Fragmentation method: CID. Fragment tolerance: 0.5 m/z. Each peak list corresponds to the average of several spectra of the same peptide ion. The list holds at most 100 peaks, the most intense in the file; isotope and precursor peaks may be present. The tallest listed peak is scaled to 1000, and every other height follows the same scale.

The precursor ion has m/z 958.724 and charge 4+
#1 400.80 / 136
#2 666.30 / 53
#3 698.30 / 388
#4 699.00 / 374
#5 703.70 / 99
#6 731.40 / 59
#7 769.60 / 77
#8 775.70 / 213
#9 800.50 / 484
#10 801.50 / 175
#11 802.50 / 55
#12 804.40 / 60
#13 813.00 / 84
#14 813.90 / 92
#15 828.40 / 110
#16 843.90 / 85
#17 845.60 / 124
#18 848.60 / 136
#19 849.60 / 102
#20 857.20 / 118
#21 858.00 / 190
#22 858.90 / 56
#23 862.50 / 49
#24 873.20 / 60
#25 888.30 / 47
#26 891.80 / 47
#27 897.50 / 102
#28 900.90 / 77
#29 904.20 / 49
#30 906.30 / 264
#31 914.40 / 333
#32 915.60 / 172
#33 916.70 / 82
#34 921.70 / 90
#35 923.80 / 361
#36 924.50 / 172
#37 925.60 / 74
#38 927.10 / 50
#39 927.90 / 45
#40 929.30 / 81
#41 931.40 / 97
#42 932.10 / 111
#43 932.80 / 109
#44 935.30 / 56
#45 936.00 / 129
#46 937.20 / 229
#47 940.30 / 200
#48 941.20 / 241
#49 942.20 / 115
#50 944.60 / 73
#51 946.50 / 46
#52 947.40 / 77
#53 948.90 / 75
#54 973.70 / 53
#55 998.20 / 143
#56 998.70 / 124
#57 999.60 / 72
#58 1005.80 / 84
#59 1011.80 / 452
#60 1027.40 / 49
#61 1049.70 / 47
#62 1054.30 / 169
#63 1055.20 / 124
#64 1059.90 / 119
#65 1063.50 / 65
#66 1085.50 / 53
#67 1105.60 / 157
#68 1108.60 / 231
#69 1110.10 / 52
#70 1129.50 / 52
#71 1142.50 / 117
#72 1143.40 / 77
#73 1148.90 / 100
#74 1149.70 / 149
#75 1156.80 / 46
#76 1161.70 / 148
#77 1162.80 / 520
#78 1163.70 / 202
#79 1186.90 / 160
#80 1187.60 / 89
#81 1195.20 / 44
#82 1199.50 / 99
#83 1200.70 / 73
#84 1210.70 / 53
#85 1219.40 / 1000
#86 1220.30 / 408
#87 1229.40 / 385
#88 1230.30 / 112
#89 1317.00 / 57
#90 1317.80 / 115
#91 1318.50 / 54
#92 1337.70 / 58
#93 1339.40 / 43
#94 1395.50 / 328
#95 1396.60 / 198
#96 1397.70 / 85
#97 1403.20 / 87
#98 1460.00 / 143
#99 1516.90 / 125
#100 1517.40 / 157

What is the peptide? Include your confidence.
THVTLHGAELC[Carbamidomethyl]DESYPALLTDIPVGDLNPGEQLEK (0.99)

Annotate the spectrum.
400.80 (y7++); 698.30 (y13++); 775.70 (b14++ or b21+++); 800.50 (y7); 801.50 (y7 iso1); 845.60 (b23+++); 857.20 (b15++); 914.40 (y8); 915.60 (y8 iso1); 936.00 (b26+++); 941.20 (b17++); 946.50 (b9); 998.20 (b18++); 1011.80 (y19++ or b28+++); 1027.40 (y9); 1054.30 (b19++); 1059.90 (y20++); 1142.50 (y10); 1143.40 (y10 iso1); 1162.80 (b21++); 1199.50 (y11); 1200.70 (y11 iso1); 1219.40 (b11 or b22++); 1229.40 (b34+++); 1317.00 (b24++); 1395.50 (y13); 1396.60 (y13 iso1); 1403.20 (b26++); 1460.00 (b27++); 1516.90 (b28++)